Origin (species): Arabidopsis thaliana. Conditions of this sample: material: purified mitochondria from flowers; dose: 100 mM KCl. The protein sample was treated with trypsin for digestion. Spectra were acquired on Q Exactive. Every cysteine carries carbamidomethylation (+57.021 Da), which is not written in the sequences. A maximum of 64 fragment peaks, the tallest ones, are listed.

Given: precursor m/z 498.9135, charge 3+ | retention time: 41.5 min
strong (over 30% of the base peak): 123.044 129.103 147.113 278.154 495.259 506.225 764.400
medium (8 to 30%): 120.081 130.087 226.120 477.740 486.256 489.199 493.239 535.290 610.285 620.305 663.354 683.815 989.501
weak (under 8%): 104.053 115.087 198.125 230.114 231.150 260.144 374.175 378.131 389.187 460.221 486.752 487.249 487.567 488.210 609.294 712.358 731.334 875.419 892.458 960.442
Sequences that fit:
  KFDDPQTQKEMK | 99%
Elemental formula: C64H103N17O22S | Calculated monoisotopic mass: 1493.7184 Da | Mass error: +0.2 ppm | Matched intensity: 84% | Order not shown by the fragments: K9-E10
Peak assignments: 147.113 y1 +K, 278.154 y2 +M, 535.290 y4 +KE, 663.354 y5 +Q, 764.400 y6 +T, 892.458 y7 +Q, 989.501 y8 +P, 495.259 y8²⁺, 610.285 y10²⁺ +DD, 683.815 y11²⁺ +F, 506.225 b4, 731.334 b6 +PQ, 960.442 b8 +TQ, 609.294 b10²⁺ +KE, 129.103 y1-H2O, 130.087 y1-NH3, 260.144 y2-H2O, 389.187 y3-H2O, 875.419 y7-NH3, 486.256 y8-H2O²⁺, 486.752 y8-NH3²⁺, 374.175 b3-NH3, 488.210 b4-H2O, 489.199 b4-NH3, 493.239 precursor-NH3³⁺, 198.125 int(PQ-CO), 226.120 int(PQ), 230.114 int(QT), 378.131 int(FDD), 487.249 int(TQKE), 712.358 int(PQTQKE), 104.053 immonium M, 120.081 immonium F